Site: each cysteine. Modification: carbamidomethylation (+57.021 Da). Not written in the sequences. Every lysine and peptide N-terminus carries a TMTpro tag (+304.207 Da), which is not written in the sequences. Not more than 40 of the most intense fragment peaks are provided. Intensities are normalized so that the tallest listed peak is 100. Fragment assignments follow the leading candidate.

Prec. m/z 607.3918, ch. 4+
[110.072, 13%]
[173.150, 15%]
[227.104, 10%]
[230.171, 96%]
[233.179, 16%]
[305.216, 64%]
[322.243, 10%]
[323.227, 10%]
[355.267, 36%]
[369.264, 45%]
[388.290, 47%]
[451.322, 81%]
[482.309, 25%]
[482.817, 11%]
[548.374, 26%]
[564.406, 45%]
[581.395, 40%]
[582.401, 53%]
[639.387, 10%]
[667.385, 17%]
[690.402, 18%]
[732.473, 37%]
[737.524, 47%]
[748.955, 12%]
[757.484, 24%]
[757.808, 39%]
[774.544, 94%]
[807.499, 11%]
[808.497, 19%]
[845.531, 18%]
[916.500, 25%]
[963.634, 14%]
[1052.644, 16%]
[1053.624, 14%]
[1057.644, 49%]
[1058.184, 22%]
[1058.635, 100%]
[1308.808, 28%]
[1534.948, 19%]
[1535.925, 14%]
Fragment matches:
y(1): 451.322
y(2): 564.406
y(4): 774.544
y(7)^2+: 732.473
y(9)^2+: 845.531
b(1): 737.524
b(1)^2+: 369.264
b(3): 963.634
b(3)^2+: 482.309
intact tag: 305.216
Best match: KPEPCKPILK 99%
PTMs: only the fixed ones | Molecular formula: C87[13C]28H196N18[15N]8O26S | Theoretical neutral mass: 2425.5237 Da | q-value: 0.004 | Protein match: Syntaxin-binding protein 5 (Stxbp5, Q8K400) | Position in protein: 289-298 | Species: Mus musculus | Neutral mass: 2425.538 Da | Order not shown by the fragments: P2-E3, P4-K6, P7-I8

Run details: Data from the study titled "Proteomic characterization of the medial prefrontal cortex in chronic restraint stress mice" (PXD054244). The sample was obtained from Mus musculus. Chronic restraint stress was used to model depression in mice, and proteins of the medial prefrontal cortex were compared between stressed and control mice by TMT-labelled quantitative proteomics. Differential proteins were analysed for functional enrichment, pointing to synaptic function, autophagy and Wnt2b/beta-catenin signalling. Experimental condition: material: medial prefrontal cortex. Protease used: trypsin. The experiment used Orbitrap Fusion Lumos as its mass spectrometer.